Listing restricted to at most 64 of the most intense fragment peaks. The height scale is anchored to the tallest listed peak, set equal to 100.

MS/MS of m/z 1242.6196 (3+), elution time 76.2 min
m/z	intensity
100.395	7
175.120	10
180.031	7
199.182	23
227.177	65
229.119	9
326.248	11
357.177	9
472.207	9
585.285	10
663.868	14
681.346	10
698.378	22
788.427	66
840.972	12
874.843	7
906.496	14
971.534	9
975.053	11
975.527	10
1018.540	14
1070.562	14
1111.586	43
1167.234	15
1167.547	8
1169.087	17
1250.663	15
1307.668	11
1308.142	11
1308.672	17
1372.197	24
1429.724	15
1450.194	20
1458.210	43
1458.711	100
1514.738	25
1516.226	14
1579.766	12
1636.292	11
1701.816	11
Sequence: ILVENEIGDENYDWSHMLQIGRPLDGESVIQR [fairly high]
Modified residues: none | Formula: C162H253N45O54S | Calculated mass: 3724.8155 Da | Share of listed intensity explained: 74% | Bond coverage: 15 of 31 | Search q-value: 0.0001 | Organism: Saccharomyces cerevisiae | Measured neutral mass: 3724.837 Da | Residues whose order the peaks leave open: N5-E6, G8-D9, N11-Y12, S15-H16, L18-I20, G21-D25, G26-Q31
Peak labels: {"175.12": "y1 +R", "788.43": "y7", "663.87": "y12++", "840.97": "y15++ +LQI", "906.50": "y16++ +M", "1018.54": "y18++ +SH", "1111.59": "y19++ +W", "1169.09": "y20++ +D", "1307.67": "y22++ +NY", "1372.20": "y23++ +E", "1458.21": "y25++ +GD", "1514.74": "y26++ +I", "1636.29": "y28++ +NE", "1167.23": "y30+++ +VE", "227.18": "b2 +IL", "326.25": "b3 +V", "698.38": "b6 +ENE", "681.35": "b6-NH3", "199.18": "a2", "229.12": "internal-VE", "357.18": "internal-NEI", "472.21": "internal-VENE", "1458.71": "y25++ isotope"}

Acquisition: The sample was obtained from Saccharomyces cerevisiae. The sample: material: mitochondria; genotype: fmp40 deletion; method: Orbitrap Exploris 480, DDA positive mode. Protease: trypsin. Acquired with HCD fragmentation.